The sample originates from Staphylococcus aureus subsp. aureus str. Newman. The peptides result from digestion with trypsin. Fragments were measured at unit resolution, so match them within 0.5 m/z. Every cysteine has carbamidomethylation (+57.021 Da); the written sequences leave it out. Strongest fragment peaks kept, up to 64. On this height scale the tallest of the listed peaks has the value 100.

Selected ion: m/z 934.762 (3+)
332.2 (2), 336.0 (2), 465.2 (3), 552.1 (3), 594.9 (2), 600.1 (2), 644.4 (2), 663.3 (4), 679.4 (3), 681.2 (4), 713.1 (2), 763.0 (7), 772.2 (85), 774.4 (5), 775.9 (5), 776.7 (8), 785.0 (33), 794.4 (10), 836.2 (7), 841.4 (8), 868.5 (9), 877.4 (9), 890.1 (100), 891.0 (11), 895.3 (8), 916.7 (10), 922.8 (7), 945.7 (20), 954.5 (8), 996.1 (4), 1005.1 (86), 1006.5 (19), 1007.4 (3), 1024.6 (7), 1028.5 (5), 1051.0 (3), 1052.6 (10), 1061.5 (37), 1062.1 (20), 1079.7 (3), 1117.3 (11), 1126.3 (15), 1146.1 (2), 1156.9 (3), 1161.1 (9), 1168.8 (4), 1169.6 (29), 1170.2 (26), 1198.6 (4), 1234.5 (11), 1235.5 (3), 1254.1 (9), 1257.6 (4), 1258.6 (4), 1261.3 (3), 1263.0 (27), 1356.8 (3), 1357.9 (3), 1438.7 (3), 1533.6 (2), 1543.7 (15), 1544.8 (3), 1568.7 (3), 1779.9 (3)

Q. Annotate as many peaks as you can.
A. [(1198.6, "y10"), (1356.8, "y12 +SA"), (1568.7, "y14 +PD"), (785.0, "y14++"), (841.4, "y15++ +L"), (890.1, "y16++ +P"), (954.5, "y17++ +E"), (1005.1, "y18++ +T"), (1061.5, "y19++ +L"), (1126.3, "y20++ +E"), (1169.6, "y21++ +S"), (1263.0, "y23++ +GE"), (336.0, "b3 +DYG"), (465.2, "b4 +E"), (552.1, "b5 +S"), (681.2, "b6 +E"), (794.4, "b7 +L"), (895.3, "b8 +T"), (1234.5, "b11 +EPL"), (1533.6, "b14 +PDS"), (775.9, "y14-H2O++"), (945.7, "y17-H2O++"), (996.1, "y18-H2O++"), (877.4, "b8-H2O"), (1006.5, "b9-H2O"), (1052.6, "y19-H2O++ or b20++"), (1117.3, "y20-H2O++ or y20-NH3++"), (1254.1, "y23-NH3++ or y23-H2O++"), (1007.4, "b9-H2O isotope"), (1235.5, "b11 isotope"), (1357.9, "y12 isotope")]

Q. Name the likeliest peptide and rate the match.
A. DYGESELTEPLPDSASNPDSDYR[+10.0083]VK[+8.0142]
Conf.: almost certain